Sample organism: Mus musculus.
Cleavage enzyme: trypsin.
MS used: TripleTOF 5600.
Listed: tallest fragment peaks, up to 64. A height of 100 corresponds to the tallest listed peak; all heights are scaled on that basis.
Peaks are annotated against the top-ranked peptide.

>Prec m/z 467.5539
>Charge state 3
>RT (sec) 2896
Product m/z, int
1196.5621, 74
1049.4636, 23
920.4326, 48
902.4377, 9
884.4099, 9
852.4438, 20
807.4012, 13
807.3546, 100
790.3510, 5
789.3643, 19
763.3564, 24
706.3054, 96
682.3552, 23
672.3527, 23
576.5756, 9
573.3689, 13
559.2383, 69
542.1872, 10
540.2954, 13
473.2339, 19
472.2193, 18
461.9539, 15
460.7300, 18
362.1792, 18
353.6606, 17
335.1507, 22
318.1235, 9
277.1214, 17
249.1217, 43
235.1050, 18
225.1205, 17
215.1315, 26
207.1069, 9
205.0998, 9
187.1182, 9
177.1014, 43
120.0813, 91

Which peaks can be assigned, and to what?
y2 = 335.1507; y4 = 559.2383; y5 = 706.3054; y5(2+) = 353.6606; y6 = 807.3546; y7 = 920.4326; y7(2+) = 460.7300; y8 = 1049.4636; y9 = 1196.5621; b2 = 205.0998; y2-17 = 318.1235; y7-18 = 902.4377; a2 = 177.1014; int TF = 249.1217; imm(F) = 120.0813

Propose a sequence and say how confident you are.
GFFELTFSHC[Carbamidomethyl]R (near certain)

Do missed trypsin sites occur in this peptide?
Count: 0.

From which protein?
UDP-glucuronosyltransferase 1A9 (Ugt1a9, Q62452), residues 113 to 123.